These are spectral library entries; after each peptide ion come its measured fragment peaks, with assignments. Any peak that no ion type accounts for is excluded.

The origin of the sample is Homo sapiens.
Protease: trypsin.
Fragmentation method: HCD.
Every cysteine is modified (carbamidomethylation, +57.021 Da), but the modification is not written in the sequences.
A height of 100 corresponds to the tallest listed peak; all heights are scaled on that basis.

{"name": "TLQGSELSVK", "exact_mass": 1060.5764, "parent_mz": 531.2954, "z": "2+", "mz_values": [101.070,129.102,147.112,187.144,215.138,242.149,246.181,333.214,343.197,402.162,415.224,424.231,446.298,472.261,575.348,662.381,719.393,829.442,830.422,847.451], "intensity_values": [16,2,8,100,19,3,3,11,3,3,10,3,8,3,2,3,41,7,25,43], "label": ["imm(Q)","y1-H2O+","y1+","a2+","b2+","internal LQ","y2+","y3+","b3+","internal QGSE","y8-H2O++","y8++","y4+","y9-NH3++","y5+","y6+","y7+","y8-H2O+","y8-NH3+","y8+"]}
Estimated confidence: 99%

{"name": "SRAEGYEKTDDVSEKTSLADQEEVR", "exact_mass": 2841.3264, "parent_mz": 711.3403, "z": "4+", "mz_values": [136.076,175.120,274.187,511.748,532.274,569.260,626.778,660.329,664.307,666.319,676.308,706.836,707.087,707.337,728.341,746.369,775.355,784.350,793.348,795.901,846.396,910.932,921.447,959.477,961.453,1046.512,1147.560], "intensity_values": [30,17,38,26,21,28,33,49,35,16,23,43,79,77,22,27,73,27,89,16,100,31,29,32,46,39,33], "label": ["imm(Y)","y1+","y2+","b9++","y4+","b10++","b11++","y5+","b6+","b18+++","b12++","precursor-H2O++++","precursor-NH3++++","precursor-NH3++++ 13C","b20+++","y13++","y6+","b14++","b7+","y14++","y7+","y16++","b8+","y8+","y17++","y9+","y10+"]}
Estimated confidence: 99%

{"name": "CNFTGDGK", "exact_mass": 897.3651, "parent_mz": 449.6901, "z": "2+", "mz_values": [120.080,129.102,130.085,133.042,147.112,186.123,204.133,258.053,275.080,319.159,358.170,376.181,405.120,422.146,440.679,441.173,477.228,506.166,606.288,624.296,721.308,738.338], "intensity_values": [24,52,16,95,26,12,93,26,56,13,8,80,16,14,12,15,85,10,11,100,27,46], "label": ["imm(F)","y1-H2O+","y1-NH3+","a1+","y1+","y2-H2O+","y2+","b2-NH3+","b2+","y3+","y4-H2O+","y4+","b3-NH3+","b3+","precursor-H2O++","precursor-NH3++","y5+","b4-NH3+","y6-H2O+","y6+","y7-NH3+","y7+"]}
Estimated confidence: 99%